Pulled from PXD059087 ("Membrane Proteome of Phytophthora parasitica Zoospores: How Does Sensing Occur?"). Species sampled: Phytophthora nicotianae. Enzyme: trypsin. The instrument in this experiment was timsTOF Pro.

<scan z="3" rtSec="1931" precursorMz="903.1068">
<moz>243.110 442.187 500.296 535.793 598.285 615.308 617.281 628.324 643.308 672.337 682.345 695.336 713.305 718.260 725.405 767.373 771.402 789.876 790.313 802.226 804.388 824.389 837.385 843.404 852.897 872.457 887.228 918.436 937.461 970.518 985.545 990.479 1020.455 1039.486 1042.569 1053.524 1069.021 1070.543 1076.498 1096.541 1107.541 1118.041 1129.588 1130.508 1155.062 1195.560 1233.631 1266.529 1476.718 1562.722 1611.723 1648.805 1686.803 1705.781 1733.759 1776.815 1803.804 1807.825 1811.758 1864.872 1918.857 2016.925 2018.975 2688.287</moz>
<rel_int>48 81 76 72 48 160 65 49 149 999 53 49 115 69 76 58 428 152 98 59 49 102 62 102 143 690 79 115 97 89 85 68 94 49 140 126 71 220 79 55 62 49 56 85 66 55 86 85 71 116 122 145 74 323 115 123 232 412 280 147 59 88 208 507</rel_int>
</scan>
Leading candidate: LENTNASIQVYEDTSGLTVGDPVER
Probability: 0.90
Not ruled out: n/a
PTMs: none
Calculated monoisotopic mass: 2706.2984 Da
Precursor mass error: +0.1 ppm
Explained intensity: 45%
Organism: Phytophthora nicotianae
Observed mass: 2706.299 Da
Peak identities:
m/z 598.29: y5-NH3
m/z 615.31: y5
m/z 643.31: b6
m/z 672.34: y6
m/z 713.31: b7-NH3
m/z 771.40: y7
m/z 843.40: b8
m/z 872.46: y8
m/z 985.55: y9
m/z 1042.57: y10
m/z 1053.52: b10-NH3
m/z 1070.54: b10
m/z 1129.59: y11
m/z 1233.63: b11
m/z 1705.78: b16-NH3
m/z 1864.87: y17
m/z 2018.98: b19-NH3